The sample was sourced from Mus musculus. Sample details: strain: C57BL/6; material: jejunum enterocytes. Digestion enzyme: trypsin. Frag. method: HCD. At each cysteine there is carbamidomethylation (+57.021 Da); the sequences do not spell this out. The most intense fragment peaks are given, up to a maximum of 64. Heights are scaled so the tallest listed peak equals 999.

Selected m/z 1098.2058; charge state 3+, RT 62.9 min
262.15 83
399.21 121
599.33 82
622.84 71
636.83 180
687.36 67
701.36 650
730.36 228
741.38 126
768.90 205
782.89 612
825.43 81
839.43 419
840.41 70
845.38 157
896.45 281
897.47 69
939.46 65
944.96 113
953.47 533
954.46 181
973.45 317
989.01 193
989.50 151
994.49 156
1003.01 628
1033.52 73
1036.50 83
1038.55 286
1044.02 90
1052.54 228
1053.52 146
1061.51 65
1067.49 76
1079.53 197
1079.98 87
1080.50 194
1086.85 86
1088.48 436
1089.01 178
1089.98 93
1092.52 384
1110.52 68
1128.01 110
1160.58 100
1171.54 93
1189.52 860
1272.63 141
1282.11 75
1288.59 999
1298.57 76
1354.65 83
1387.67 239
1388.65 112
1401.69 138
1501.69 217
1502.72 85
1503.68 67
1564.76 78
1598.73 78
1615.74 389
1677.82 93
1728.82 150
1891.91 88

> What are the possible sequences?
GEGELVRPLSPHEYINNVVTDQDMSLHSR (near certain)

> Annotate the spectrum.
y2	262.15
y3	399.21
y5	599.33
y6	730.36
y7	845.38
y8	973.45
y9	1088.48
y10	1189.52
y11	1288.59
y12	1387.67
y13	1501.69
y14	1615.74
y15	1728.82
y16	1891.91
y19^2+	1128.01
y20^2+	1171.54
y23^2+	1354.65
b7	741.38
b10	1038.55
b12^2+	636.83
b13	1401.69
b13^2+	701.36
b14	1564.76
b14^2+	782.89
b15^2+	839.43
b16^2+	896.45
b17^2+	953.47
b18^2+	1003.01
b19^2+	1052.54
b21^2+	1160.58
b23^2+	1282.11
y14-17	1598.73
b17-17^2+	944.96
b18-17^2+	994.49
b19-17^2+	1044.02
parent-17^3+	1092.52

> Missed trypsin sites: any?
None present.

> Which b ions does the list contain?
b7, b10, b12, b13, b14, b15, b16, b17, b18, b19, b21 and b23.